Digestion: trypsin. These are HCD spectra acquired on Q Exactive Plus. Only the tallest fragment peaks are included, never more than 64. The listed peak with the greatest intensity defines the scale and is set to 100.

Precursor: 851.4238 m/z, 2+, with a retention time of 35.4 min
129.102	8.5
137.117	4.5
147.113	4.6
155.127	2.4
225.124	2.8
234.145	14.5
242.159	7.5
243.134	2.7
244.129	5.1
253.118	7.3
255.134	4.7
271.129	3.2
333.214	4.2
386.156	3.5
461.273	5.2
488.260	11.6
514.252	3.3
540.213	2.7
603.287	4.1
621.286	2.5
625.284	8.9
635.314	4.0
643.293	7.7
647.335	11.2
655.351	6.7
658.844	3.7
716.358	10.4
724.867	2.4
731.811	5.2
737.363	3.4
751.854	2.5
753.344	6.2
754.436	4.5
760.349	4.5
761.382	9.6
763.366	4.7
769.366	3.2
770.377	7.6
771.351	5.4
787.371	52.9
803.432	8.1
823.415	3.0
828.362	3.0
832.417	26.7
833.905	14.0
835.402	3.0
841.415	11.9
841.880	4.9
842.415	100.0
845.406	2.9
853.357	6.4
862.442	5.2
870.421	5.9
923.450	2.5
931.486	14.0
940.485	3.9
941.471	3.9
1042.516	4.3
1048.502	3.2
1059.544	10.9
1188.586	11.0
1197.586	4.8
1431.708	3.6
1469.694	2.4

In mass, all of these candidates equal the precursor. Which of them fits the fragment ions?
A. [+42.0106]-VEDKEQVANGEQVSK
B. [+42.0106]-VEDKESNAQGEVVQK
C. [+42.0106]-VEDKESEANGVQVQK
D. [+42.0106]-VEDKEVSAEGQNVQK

Candidate A. Matched b and y ions by option: 20 for A, 10 for B, 10 for C and 10 for D.

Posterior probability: 99%
Labelled peaks:
129.102	y1-H2O+
147.113	y1+
234.145	y2+
243.134	a2+
244.129	internal-DK
253.118	b2-H2O+
271.129	b2+
333.214	y3+
386.156	b3+
461.273	y4+
514.252	b4+
621.286	b11++
625.284	b5-H2O+
643.293	b5+
647.335	y6+
658.844	y12++
716.358	y13++
753.344	b6-H2O+
761.382	y7+
769.366	b14-H2O++
771.351	b6+
832.417	y8+
842.415	precursor-H2O++
870.421	b7+
923.450	b8-H2O+
931.486	y9+
1042.516	y10-NH3+
1059.544	y10+
1188.586	y11+
1431.708	y13+